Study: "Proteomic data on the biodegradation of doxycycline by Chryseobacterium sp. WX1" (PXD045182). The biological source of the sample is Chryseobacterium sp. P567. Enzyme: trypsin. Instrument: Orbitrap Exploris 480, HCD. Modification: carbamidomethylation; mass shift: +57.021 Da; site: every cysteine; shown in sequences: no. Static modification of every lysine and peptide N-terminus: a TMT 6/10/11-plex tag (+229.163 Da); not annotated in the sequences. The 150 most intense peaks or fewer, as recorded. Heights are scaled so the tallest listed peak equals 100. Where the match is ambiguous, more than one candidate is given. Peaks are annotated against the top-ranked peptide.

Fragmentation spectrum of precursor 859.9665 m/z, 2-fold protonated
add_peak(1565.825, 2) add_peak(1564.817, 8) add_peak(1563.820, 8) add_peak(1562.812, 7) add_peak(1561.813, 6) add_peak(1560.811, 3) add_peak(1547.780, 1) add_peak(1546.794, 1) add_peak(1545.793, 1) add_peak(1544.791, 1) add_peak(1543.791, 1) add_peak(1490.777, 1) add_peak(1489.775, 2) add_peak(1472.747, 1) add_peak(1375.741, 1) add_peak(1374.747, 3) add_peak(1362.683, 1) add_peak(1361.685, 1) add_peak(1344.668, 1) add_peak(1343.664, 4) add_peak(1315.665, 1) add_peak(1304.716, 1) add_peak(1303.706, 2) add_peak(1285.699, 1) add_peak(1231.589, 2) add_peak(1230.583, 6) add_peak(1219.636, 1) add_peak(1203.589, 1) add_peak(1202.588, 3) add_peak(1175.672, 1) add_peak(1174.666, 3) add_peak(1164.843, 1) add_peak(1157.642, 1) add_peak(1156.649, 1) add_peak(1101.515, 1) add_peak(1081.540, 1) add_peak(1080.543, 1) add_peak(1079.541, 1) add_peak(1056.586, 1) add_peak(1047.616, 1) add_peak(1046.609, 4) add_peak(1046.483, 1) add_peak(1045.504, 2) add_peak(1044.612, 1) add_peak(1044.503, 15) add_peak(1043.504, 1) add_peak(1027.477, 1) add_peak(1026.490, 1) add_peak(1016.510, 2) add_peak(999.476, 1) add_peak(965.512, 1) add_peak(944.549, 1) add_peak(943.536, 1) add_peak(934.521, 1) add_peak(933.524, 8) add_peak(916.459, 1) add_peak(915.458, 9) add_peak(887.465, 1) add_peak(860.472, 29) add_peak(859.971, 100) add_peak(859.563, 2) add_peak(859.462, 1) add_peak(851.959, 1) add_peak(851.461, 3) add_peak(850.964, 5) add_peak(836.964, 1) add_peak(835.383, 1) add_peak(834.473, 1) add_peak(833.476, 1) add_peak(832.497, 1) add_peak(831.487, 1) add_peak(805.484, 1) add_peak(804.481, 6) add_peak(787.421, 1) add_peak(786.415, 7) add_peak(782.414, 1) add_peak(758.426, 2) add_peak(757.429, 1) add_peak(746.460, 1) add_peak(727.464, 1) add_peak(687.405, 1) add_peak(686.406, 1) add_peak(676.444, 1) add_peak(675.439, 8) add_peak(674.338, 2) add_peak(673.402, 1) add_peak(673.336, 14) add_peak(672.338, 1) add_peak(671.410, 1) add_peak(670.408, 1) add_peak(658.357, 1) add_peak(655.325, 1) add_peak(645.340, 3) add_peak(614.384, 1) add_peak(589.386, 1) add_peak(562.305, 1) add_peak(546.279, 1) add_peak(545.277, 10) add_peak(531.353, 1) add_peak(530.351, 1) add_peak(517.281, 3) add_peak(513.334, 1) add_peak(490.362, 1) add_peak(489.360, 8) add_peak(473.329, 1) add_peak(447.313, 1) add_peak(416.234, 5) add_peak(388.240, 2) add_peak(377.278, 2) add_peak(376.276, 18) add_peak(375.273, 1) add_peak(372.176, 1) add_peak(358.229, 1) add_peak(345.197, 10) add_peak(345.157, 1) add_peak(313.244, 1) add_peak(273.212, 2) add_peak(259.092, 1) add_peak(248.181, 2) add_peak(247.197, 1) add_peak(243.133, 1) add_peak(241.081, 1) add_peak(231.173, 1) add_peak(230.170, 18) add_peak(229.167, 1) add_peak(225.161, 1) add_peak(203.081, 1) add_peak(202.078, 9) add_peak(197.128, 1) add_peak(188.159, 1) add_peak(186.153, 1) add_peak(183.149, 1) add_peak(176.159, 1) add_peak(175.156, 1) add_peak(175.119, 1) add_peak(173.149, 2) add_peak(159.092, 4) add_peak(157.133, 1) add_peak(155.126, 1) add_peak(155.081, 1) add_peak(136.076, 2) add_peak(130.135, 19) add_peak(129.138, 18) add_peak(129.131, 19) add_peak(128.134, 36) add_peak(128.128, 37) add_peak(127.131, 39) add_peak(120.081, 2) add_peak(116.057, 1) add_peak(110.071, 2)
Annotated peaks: [(859.971, "parent^2"), (127.131, "reporter"), (128.128, "reporter"), (128.134, "reporter"), (860.472, "parent^2 M+1"), (129.131, "reporter"), (130.135, "reporter"), (376.276, "y1"), (230.170, "cleaved tag"), (129.138, "reporter"), (1044.503, "b7"), (673.336, "b4"), (545.277, "b3"), (345.197, "b1"), (915.458, "b6"), (675.439, "y3"), (489.360, "y2"), (933.524, "y5"), (786.415, "b5"), (804.481, "y4"), (1230.583, "b8"), (416.234, "b2"), (850.964, "parent-H2O^2"), (1343.664, "b9"), (1046.609, "y6"), (159.092, "W immonium"), (851.461, "parent-H2O^2 M+1"), (1374.747, "y9"), (1202.588, "a8"), (1174.666, "y7"), (645.340, "a4"), (517.281, "a3"), (758.426, "a5"), (388.240, "a2"), (1016.510, "a7"), (1303.706, "y8"), (1045.504, "b7 M+1"), (1231.589, "b8 M+1"), (377.278, "y1 M+1"), (674.338, "b4 M+1"), (1047.616, "y6 M+1"), (916.459, "b6 M+1"), (934.521, "y5 M+1"), (1157.642, "y7-NH3"), (1344.668, "b9 M+1"), (1175.672, "y7 M+1"), (887.465, "a6"), (676.444, "y3 M+1"), (851.959, "parent-H2O^2 M+2"), (490.362, "y2 M+1"), (1304.716, "y8 M+1"), (805.484, "y4 M+1"), (231.173, "cleaved tag M+1"), (546.279, "b3 M+1"), (1026.490, "b7-H2O"), (1375.741, "y9 M+1"), (655.325, "b4-H2O"), (259.092, "internal EE"), (1027.477, "b7-NH3"), (1285.699, "y8-H2O"), (1315.665, "a9"), (1156.649, "y7-H2O"), (243.133, "internal IE"), (787.421, "b5 M+1"), (241.081, "internal EE-H2O"), (372.176, "internal IEE"), (1203.589, "a8 M+1")]
Peptide candidates:
#1 DAEQIEEWLK (prob. 90%)
PTMs: only the fixed ones
Calculated monoisotopic mass: 1717.9292 Da
Precursor error: -6.3 ppm
Intensity explained: 83%
Measured neutral mass: 1717.918 Da